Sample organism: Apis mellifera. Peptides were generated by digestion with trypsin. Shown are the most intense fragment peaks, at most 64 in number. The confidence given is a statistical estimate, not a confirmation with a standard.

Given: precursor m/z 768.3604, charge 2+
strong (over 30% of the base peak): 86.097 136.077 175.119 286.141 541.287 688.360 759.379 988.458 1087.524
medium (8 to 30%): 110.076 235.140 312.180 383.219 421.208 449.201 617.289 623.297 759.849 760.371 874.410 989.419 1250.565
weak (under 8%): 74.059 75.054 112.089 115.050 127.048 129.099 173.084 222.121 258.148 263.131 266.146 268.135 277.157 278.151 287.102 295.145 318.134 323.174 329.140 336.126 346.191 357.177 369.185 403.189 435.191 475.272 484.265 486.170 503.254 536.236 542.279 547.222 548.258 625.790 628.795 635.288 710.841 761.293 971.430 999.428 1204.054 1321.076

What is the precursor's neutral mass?
In daltons, 1534.706, from (m/z − 1.00728) × 2.

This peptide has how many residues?
Number of residues: 14.

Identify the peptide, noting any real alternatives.
GDIYVNDAFGTAHR
Chance of being right: 0.99

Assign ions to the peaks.
immonium T = 74.059; immonium L/I = 86.097; immonium R-NH3 = 112.089; immonium Y = 136.077; y1 = 175.119; a3 = 258.148; b3-H2O = 268.135; IY internal = 277.157; b3 = 286.141; y2-NH3 = 295.145; y2 = 312.180; VND internal = 329.140; y3 = 383.219; a4 = 421.208; b4 = 449.201; y4 = 484.265; y5 = 541.287; b5 = 548.258; y11-NH3^2 = 617.289; y11^2 = 625.790; y6 = 688.360; y7 = 759.379; parent-NH3^2 = 759.849; y7 isotope = 760.371; y8 = 874.410; y9-NH3 = 971.430; y9 = 988.458; y10 = 1087.524; y11 = 1250.565

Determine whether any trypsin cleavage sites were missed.
It has none.

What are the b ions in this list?
b3, b4 and b5.

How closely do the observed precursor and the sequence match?
Compared with the calculated m/z (768.3655), the error amounts to -6.6 ppm.